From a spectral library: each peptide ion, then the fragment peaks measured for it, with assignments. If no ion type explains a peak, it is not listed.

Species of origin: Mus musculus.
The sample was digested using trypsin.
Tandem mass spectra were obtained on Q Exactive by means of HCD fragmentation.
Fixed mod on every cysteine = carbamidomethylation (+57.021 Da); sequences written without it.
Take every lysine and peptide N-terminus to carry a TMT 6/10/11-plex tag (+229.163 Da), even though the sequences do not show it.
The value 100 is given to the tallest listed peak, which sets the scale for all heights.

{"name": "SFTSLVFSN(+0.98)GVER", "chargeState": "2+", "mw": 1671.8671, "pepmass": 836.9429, "peaks": {"112.09": [5, "imm R-17"], "120.08": [24, "imm F"], "158.09": [7, "y1-17"], "175.12": [49, "y1"], "230.17": [54, "cleaved tag"], "287.14": [8, "y2-17"], "289.21": [11, "a1"], "317.20": [29, "b1"], "436.28": [10, "a2"], "443.23": [6, "y4-17"], "460.25": [100, "y4"], "464.27": [14, "b2"], "565.32": [13, "b3"], "624.36": [6, "a4"], "634.34": [11, "b4-18"], "652.35": [23, "b4"], "737.44": [7, "a5"], "747.43": [9, "b5-18"], "765.44": [24, "b5"], "809.38": [5, "y7"], "864.50": [22, "b6"], "908.45": [5, "y8"], "1213.63": [6, "b9"]}}
Confidence in the match: 99%